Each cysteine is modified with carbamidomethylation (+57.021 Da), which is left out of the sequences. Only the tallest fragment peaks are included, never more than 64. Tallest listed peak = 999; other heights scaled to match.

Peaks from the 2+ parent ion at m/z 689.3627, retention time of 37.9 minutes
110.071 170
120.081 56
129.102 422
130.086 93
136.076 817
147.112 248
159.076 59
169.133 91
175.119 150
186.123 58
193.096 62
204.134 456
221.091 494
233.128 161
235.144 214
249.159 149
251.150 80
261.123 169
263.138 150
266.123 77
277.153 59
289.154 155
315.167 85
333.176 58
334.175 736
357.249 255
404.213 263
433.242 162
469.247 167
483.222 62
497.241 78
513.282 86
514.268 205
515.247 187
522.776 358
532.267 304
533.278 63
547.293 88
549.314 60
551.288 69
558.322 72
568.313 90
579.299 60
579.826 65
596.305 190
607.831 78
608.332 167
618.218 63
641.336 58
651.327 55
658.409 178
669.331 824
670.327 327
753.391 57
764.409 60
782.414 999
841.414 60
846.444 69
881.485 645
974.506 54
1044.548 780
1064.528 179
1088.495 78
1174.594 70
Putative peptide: YGIYVIHQAEGK (99%)
Calculated monoisotopic mass: 1376.7089 Da
Bond coverage: 11 of 11
Source protein: Beta-1,4-galactosyltransferase 4 (B4GALT4, O60513)
Location: 155-166
Precursor neutral mass: 1376.711 Da
Residues the ladder does not order: none
Ion assignments:
Imm-H: 110.07
y1-H2O: 129.10
y1-NH3: 130.09
Imm-Y: 136.08
y1: 147.11
y2-H2O: 186.12
a2: 193.10
y2: 204.13
b2: 221.09
internal YV-CO: 235.14
internal IY-CO: 249.16
internal IH: 251.15
internal YV: 263.14
internal HQ: 266.12
internal IY: 277.15
y3-H2O: 315.17
y3: 333.18
b3: 334.18
y4: 404.21
internal GIYV: 433.24
a4: 469.25
b4: 497.24
internal YVIH: 513.28
y5-NH3: 515.25
y9++: 522.78
y5: 532.27
a5: 568.31
b5: 596.31
y11++: 607.83
y6-H2O: 651.33
y6: 669.33
y7-H2O: 764.41
y7: 782.41
b7: 846.44
y8: 881.49
b8: 974.51
y9: 1044.55
b10: 1174.59

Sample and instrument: Sampled organism(s): Homo sapiens. The peptide ions were fragmented by HCD.